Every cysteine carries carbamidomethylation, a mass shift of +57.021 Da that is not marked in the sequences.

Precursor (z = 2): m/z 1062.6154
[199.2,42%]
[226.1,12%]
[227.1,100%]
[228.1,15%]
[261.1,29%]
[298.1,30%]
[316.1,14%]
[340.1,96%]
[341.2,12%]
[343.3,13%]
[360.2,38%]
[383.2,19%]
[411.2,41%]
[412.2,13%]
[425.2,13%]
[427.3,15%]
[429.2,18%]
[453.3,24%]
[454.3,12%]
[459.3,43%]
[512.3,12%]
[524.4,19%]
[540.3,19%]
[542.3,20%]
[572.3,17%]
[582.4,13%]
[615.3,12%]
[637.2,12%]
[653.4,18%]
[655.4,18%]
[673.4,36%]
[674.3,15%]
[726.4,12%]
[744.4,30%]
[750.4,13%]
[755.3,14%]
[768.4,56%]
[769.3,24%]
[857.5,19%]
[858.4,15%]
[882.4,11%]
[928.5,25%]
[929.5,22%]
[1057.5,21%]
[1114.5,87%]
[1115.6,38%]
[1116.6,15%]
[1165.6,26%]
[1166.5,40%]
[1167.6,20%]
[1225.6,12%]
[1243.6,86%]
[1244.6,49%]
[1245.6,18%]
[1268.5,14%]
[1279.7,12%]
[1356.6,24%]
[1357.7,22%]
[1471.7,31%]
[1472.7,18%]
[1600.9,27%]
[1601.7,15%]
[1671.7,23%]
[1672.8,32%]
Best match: LLIIAEDIEGEALATLVVNK - secure
PTMs: none; Chemical formula: C96H166N22O31; Theoretical neutral mass: 2123.2089 Da; Precursor error: +3.4 ppm; Matched intensity: 68%; Bonds covered: 17 of 19; Precursor neutral mass: 2123.216 Da; Residues the ladder does not order: N19-K20
Peaks accounted for: y2 +NK (261.1), y3 +V (360.2), y4 +V (459.3), y5 +L (572.3), y6 +T (673.4), y7 +A (744.4), y8 +L (857.5), y9 +A (928.5), y10 +E (1057.5), y11 +G (1114.5), y12 +E (1243.6), y13 +I (1356.6), y14 +D (1471.7), y15 +E (1600.9), y16 +A (1671.7), b2 +LL (227.1), b3 +I (340.1), b4 +I (453.3), b5 +A (524.4), b6 +E (653.4), b7 +D (768.4), y6-H2O (655.4), y7-H2O (726.4), y12-H2O (1225.6), b7-H2O (750.4), a2 (199.2), a4 (425.2), y6 iso1 (674.3), b7 iso1 (769.3), y11 iso1 (1115.6), y12 iso1 (1244.6), y13 iso1 (1357.7), y14 iso1 (1472.7), y15 iso1 (1601.7)

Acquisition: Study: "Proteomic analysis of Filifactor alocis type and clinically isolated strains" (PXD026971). Derived from Filifactor alocis. Experimental condition: material: cells; medium: fastidious anaerobe agar; time: 3 days; extract: tryptic digest (PreOmics iST). Peptides were generated by digestion with trypsin. Setup: Orbitrap Fusion, HCD. Fragment masses are of low resolution, good to about 0.5 m/z.